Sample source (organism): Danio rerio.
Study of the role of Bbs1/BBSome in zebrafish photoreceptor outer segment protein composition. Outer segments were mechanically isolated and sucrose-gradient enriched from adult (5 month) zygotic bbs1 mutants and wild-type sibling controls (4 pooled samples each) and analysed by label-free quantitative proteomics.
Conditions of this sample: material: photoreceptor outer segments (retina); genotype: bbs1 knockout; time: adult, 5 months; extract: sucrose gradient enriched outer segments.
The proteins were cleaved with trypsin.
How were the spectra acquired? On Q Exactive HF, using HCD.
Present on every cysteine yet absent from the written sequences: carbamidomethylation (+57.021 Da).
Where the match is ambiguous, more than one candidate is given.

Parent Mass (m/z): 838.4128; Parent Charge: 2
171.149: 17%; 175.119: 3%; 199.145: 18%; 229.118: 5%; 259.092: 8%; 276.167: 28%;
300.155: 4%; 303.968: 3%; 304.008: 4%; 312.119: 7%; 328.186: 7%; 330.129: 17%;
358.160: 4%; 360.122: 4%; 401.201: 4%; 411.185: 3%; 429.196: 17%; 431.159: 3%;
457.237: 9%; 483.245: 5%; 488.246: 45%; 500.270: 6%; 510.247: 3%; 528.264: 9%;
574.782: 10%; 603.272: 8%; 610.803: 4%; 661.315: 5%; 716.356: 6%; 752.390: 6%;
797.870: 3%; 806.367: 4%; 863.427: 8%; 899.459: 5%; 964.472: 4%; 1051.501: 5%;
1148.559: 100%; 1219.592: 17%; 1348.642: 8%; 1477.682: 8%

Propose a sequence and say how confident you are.
VVEEAPSTFLDPDTR
Est. probability: 0.99

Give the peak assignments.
{"1148.559": "y10", "488.246": "y4", "276.167": "y2", "199.145": "b2", "429.196": "int VEEA", "171.149": "a2", "330.129": "int EEA", "1219.592": "y11", "574.782": "y10++", "528.264": "b5", "259.092": "int EE", "603.272": "y5", "1348.642": "y12", "863.427": "y7", "1477.682": "y13", "328.186": "b3", "312.119": "int EEA-H2O", "716.356": "y6", "500.270": "a5", "1051.501": "y9", "661.315": "int PSTFLD", "229.118": "int VE", "964.472": "y8", "358.160": "int VEE", "175.119": "y1"}

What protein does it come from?
Propionyl-CoA carboxylase alpha chain, mitochondrial (pcca, Q6DGE2), residues 280 to 294.